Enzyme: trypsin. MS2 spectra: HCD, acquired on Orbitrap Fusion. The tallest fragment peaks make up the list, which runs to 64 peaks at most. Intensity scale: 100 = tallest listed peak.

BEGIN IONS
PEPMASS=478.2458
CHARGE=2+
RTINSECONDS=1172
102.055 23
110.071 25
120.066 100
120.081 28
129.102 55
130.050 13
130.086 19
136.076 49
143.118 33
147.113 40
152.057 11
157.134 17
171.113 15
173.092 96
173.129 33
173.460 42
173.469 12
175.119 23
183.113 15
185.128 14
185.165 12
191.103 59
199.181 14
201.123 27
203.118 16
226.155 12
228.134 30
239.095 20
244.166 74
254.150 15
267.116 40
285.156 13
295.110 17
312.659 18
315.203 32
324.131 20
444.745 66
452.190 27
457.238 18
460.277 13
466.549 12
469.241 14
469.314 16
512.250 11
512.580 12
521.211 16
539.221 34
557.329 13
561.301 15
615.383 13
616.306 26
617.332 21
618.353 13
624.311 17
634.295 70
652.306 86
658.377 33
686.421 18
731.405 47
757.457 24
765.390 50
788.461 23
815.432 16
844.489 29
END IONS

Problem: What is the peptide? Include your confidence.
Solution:
* DAHQSLIAT - 0.98

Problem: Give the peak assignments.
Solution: 102.06 y1-H2O, 110.07 H immonium, 120.07 y1, 173.09 y2-H2O, 191.10 y2, 324.13 b3, 452.19 b4, 469.24 precursor-H2O++, 521.21 b5-H2O, 539.22 b5, 624.31 a6, 634.30 b6-H2O, 652.31 b6, 765.39 b7

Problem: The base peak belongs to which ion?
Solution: m/z 120.066 = y1; the last residue (T), charge 1+.

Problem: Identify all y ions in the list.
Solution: y1 and y2.